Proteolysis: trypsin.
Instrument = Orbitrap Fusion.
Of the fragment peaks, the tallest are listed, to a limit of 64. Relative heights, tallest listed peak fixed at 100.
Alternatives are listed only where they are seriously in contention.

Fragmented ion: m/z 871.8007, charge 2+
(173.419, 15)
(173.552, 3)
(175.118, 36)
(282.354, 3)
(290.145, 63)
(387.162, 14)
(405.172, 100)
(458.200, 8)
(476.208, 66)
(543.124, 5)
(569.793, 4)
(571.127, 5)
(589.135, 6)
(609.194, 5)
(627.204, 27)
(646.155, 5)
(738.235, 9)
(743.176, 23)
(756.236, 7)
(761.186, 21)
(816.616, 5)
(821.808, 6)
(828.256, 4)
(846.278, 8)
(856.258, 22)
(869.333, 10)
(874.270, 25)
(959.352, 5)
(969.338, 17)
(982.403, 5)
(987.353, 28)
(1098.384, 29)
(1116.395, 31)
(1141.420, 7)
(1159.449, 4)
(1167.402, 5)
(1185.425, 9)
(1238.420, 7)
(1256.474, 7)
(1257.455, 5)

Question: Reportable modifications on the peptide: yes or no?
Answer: Yes, carboxymethylation on C2, carboxymethylation on C3 and trioxidation on C10.

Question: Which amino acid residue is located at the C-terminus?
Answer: Arginine (R)

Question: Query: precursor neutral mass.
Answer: Multiplying (m/z − 1.00728) by 2 gives a neutral mass of 1741.587 Da.

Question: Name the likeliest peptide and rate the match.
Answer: EC[Carboxymethyl]C[Carboxymethyl]HGDLLEC[Trioxidation]ADDR (prob. 90%)

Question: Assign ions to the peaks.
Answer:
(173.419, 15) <?>
(173.552, 3) <?>
(175.118, 36) <y1>
(282.354, 3) <?>
(290.145, 63) <y2>
(387.162, 14) <y3-H2O>
(405.172, 100) <y3>
(458.200, 8) <y4-H2O>
(476.208, 66) <y4>
(543.124, 5) <?>
(569.793, 4) <?>
(571.127, 5) <b4-H2O>
(589.135, 6) <b4>
(609.194, 5) <y5-H2O>
(627.204, 27) <y5>
(646.155, 5) <b5>
(738.235, 9) <y6-H2O>
(743.176, 23) <b6-H2O>
(756.236, 7) <y6>
(761.186, 21) <b6>
(816.616, 5) <?>
(821.808, 6) <?>
(828.256, 4) <?>
(846.278, 8) <a7>
(856.258, 22) <b7-H2O>
(869.333, 10) <y7>
(874.270, 25) <b7>
(959.352, 5) <a8>
(969.338, 17) <b8-H2O>
(982.403, 5) <y8>
(987.353, 28) <b8>
(1098.384, 29) <b9-H2O>
(1116.395, 31) <b9>
(1141.420, 7) <?>
(1159.449, 4) <?>
(1167.402, 5) <?>
(1185.425, 9) <?>
(1238.420, 7) <?>
(1256.474, 7) <?>
(1257.455, 5) <?>

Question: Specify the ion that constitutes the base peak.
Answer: For m/z 405.172, the assignment is y3: the last 3 residues (DDR), charge 1+.

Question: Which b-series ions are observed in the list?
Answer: b4, b5, b6, b7, b8 and b9.

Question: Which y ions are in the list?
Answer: y1, y2, y3, y4, y5, y6, y7 and y8.

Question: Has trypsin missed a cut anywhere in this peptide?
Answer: It has none.